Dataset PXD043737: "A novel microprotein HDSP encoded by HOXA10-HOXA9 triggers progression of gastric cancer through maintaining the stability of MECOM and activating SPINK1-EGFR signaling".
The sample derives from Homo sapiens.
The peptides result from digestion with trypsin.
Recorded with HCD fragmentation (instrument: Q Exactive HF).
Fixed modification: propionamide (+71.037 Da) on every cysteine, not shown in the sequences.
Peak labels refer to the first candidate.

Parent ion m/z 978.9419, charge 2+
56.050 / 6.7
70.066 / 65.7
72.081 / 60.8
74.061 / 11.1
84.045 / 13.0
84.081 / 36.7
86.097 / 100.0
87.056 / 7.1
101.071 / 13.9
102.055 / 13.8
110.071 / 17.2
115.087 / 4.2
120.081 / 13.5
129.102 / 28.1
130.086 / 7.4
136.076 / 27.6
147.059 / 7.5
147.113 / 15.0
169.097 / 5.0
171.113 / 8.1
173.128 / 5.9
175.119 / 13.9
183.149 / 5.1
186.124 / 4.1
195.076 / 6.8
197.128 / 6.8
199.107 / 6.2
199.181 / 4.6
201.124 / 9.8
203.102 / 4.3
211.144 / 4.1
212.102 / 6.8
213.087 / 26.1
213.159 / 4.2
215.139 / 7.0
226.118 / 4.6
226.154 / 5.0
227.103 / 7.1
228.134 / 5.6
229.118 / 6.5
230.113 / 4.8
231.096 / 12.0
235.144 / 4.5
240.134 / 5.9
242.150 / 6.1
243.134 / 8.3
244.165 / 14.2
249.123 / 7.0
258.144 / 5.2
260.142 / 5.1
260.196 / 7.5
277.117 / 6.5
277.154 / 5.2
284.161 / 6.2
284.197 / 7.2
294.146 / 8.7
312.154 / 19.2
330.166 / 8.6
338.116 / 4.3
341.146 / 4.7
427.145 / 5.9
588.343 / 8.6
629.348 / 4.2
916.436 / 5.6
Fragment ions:
| m/z | ion |
|---|---|
| 147.113 | y1 |
| 260.196 | y2 |
| 231.096 | b2 |
| 330.166 | b3 |
| 129.102 | y1-H2O |
| 130.086 | y1-NH3 |
| 213.087 | b2-H2O |
| 312.154 | b3-H2O |
| 102.055 | a1 |
| 203.102 | a2 |
| 72.081 | Imm-V |
| 74.061 | Imm-T |
| 84.045 | Imm-E-H2O |
| 84.081 | Imm-K-NH3 |
| 86.097 | Imm-L/I |
| 87.056 | Imm-N |
| 136.076 | Imm-Y |
Candidate: ETVYCLNDDDETEVLK (90%)
Modifications: only the fixed ones | Elemental formula: C82H129N19O34S | Theoretical neutral mass: 1955.8670 Da | Backbone bonds with an ion: 4 of 15 | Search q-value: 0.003 | Source protein: X-ray repair cross-complementing protein 5 (XRCC5, P13010) | Order taken from the database: E1-T2, Y4-V14